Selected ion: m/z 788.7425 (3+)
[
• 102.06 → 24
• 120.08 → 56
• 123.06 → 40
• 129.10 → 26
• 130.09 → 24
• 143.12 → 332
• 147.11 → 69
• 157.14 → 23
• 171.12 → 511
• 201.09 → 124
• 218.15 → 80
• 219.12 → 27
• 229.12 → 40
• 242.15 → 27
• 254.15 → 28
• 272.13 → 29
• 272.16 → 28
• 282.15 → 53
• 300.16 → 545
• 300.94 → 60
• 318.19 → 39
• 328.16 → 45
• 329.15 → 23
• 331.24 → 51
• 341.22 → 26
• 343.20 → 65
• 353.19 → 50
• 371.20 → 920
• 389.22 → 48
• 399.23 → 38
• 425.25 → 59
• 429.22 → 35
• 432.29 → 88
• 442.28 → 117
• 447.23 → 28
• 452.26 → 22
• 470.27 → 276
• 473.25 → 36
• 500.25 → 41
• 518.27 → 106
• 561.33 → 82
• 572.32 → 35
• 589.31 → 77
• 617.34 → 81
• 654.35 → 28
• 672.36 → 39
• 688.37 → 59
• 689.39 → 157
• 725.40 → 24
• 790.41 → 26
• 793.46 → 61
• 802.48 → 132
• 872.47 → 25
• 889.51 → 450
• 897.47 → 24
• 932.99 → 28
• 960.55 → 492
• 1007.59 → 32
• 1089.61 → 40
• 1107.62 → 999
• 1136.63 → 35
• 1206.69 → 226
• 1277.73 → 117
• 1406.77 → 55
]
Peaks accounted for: 147.11 y1 +K | 452.26 y4 +FTG | 790.41 y15++ | 897.47 y17++ +TI | 932.99 y18++ +A | 129.10 y1-H2O | 130.09 y1-NH3 | 120.08 Imm-F
Possible peptides:
#1 GDLDVATIGFLAHVDTATDFTGK	0.60
#2 something unlisted	0.40
Another precursor seems to contribute: AVEAVFASIQETLAK [z=2] - 171.12 b2 | 218.15 y2 | 300.16 b3 | 331.24 y3 | 371.20 b4 | 432.29 y4 | 470.27 b5 | 561.33 y5 | 617.34 b6 | 688.37 b7 | 689.39 y6 | 802.48 y7 | 889.51 y8 | 960.55 y9 | 1107.62 y10 | 1206.69 y11 | 1277.73 y12 | 1406.77 y13

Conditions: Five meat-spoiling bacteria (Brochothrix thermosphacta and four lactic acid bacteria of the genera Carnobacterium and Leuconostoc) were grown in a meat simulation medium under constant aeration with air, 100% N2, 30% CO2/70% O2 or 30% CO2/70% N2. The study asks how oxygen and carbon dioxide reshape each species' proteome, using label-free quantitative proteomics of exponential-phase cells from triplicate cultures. Sample conditions: material: bacterial cells; medium: meat simulation medium; time: exponential growth phase. Protein digestion was performed with trypsin. How were the spectra acquired? On Q Exactive HF-X, using HCD.